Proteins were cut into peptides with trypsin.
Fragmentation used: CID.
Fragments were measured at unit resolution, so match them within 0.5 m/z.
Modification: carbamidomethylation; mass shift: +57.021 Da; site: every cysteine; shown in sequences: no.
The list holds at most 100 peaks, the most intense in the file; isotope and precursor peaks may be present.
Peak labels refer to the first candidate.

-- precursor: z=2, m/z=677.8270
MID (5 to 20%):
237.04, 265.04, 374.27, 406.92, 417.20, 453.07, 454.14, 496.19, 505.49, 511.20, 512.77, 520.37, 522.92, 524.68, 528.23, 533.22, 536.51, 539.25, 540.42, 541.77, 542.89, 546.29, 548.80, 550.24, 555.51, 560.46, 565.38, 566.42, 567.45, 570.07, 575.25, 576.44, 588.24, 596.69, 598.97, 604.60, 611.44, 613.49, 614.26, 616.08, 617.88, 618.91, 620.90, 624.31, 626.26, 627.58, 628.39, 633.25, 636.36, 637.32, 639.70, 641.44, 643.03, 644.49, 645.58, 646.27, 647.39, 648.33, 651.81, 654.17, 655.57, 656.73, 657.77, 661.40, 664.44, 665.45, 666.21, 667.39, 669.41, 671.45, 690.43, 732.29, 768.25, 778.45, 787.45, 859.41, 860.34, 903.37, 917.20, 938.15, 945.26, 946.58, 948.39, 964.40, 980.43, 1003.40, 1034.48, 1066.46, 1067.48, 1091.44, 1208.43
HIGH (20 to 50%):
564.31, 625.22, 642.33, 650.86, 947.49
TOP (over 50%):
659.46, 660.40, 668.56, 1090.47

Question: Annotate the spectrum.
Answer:
m/z 237.04: a2
m/z 265.04: b2
m/z 417.20: y4
m/z 453.07: b4
m/z 528.23: y5-H2O
m/z 546.29: y5
m/z 550.24: b5-H2O
m/z 642.33: y6-NH3
m/z 659.46: y6
m/z 668.56: parent-H2O++
m/z 787.45: y7
m/z 1003.40: y9
m/z 1090.47: y10
m/z 1091.44: y10 iso1
m/z 1208.43: b11

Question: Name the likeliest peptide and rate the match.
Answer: TYSTDQLEAAQK
Confidence: 0.99

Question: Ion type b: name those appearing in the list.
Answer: b2, b4 and b11.